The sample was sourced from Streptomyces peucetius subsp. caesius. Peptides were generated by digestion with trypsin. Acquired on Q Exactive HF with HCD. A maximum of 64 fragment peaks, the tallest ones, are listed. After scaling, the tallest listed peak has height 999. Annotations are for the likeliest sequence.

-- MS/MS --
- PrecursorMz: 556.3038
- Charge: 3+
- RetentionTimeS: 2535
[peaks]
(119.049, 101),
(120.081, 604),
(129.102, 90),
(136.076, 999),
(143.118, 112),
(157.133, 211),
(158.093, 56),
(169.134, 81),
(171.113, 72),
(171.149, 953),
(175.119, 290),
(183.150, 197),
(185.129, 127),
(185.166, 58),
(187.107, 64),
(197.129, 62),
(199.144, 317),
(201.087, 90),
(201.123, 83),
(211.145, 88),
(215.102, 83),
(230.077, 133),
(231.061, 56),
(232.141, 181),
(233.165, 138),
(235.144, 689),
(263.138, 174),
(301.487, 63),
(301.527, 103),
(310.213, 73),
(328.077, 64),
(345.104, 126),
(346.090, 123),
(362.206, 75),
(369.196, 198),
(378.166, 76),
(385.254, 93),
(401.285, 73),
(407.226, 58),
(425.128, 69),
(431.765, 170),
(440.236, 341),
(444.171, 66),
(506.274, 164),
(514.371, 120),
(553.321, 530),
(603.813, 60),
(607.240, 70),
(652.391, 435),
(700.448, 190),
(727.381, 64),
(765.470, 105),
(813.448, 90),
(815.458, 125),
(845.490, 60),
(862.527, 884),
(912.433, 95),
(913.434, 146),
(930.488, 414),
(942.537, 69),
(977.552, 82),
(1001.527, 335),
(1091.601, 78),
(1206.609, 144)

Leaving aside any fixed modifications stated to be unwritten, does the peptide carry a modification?
No, none.

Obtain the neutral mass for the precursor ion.
The value is 1665.890 Da, the product of (m/z − 1.00728) and 3.

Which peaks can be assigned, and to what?
y1 (175.119), y2 (232.141), y3 (369.196), y4 (440.236), y5 (553.321), y6 (652.391), y7 (765.470), y8 (862.527), y8^2+ (431.765), y9 (977.552), y10 (1091.601), y11 (1206.609), y11^2+ (603.813), b2 (199.144), b3 (362.206), y1-NH3 (158.093), y8-NH3 (845.490), a2 (171.149), internal LA-CO (157.133), internal PI-CO (183.150), internal LA (185.129), internal VD-CO (187.107), internal PI (211.145), internal VD (215.102), internal DN (230.077), internal VY-CO (235.144), internal VY (263.138), internal PIV (310.213), internal DND (345.104), internal YVD (378.166), internal VDND (444.171), imm Y (136.076)

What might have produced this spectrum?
{"VVYVDNDPIVLAHGR": "99%"}